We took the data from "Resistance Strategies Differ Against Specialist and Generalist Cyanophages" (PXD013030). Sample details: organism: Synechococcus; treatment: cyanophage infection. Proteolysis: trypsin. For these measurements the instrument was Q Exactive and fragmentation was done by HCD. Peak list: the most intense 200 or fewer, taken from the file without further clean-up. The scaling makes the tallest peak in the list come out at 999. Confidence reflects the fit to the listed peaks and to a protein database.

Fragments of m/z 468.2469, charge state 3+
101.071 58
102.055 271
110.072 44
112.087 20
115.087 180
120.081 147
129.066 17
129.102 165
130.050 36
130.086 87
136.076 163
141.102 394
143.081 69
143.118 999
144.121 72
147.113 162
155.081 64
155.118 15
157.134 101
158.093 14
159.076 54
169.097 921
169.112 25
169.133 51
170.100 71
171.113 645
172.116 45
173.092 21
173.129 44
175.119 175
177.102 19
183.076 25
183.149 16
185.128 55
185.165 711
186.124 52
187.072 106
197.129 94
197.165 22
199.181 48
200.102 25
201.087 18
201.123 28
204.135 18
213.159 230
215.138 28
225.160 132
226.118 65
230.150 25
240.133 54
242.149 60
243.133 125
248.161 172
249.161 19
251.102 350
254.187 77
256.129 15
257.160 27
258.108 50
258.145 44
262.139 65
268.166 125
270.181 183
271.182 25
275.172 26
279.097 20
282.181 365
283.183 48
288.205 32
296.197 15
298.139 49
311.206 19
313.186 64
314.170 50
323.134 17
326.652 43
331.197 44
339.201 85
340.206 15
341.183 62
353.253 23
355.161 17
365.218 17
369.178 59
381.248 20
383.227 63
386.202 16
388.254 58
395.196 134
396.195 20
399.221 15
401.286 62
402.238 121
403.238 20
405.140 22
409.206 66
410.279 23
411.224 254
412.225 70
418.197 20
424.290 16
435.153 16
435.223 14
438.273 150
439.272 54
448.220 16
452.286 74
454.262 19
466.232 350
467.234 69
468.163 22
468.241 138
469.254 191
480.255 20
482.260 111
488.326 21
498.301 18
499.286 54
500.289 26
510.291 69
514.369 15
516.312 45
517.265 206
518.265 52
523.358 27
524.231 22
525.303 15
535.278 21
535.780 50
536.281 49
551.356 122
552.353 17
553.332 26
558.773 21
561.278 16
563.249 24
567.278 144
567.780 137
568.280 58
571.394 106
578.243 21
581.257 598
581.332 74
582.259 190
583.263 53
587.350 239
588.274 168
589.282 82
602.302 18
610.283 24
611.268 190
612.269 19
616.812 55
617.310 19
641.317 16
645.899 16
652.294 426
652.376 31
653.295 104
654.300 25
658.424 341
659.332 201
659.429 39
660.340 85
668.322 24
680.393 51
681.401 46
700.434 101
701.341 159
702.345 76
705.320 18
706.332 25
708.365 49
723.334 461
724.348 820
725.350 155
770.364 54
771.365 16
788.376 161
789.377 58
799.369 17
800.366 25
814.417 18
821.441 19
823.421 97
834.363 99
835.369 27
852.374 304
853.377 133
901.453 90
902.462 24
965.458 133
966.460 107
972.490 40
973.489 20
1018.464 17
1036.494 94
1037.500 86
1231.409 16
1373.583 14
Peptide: GLVPAIEAADAM[Oxidation]TK (very strong, 99%)
PTMs: oxidation on M12
Elemental formula: C60H103N15O21S
Calculated mass: 1401.7174 Da
Precursor mass error: +1.1 ppm
Intensity explained: 47%
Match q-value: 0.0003
Observed mass: 1401.719 Da
Stretches of unproven order: G1-L2
Peak labels: 102.06 = E immonium; 129.10 = y1-18; 130.09 = y1-17; 143.12 = a2; 144.12 = a2 iso1; 147.11 = y1; 171.11 = b2; 172.12 = b2 iso1; 230.15 = y2-18; 248.16 = y2; 249.16 = y2 iso1; 258.11 = int. AAD; 268.17 = int. VPA; 270.18 = b3; 271.18 = b3 iso1; 282.18 = int. PAI; 283.18 = int. PAI iso1; 314.17 = int. AIE; 326.65 = y6^2+; 331.20 = y3-64; 381.25 = int. LVPA; 395.20 = y3; 405.14 = int. ADAM[Oxidation]; 410.28 = a5; 411.22 = int. PAIE; 412.23 = int. PAIE iso1; 435.15 = int. DAM[Oxidation]T; 438.27 = b5; 439.27 = b5 iso1; 448.22 = y4-18; 466.23 = y4; 467.23 = y4 iso1; 482.26 = int. PAIEA; 517.27 = y5-64; 518.27 = y5-64 iso1; 523.36 = a6; 535.28 = y11-64^2+; 551.36 = b6; 563.25 = y5-18; 567.28 = y11^2+; 567.78 = y11^2+ iso1; 568.28 = y11^2+ iso2; 581.26 = y5; 582.26 = y5 iso1; 583.26 = y5 iso2; 616.81 = y12^2+; 617.31 = y12^2+ iso1; 652.29 = y6; 653.30 = y6 iso1; 654.30 = y6 iso2; 659.33 = y7-64; 660.34 = y7-64 iso1; 680.39 = b7; 681.40 = b7 iso1; 705.32 = y7-18; 723.33 = y7; 788.38 = y8-64; 789.38 = y8-64 iso1; 834.36 = y8-18; 835.37 = y8-18 iso1; 852.37 = y8; 853.38 = y8 iso1; 965.46 = y9; 966.46 = y9 iso1; 1036.49 = y10; 1037.50 = y10 iso1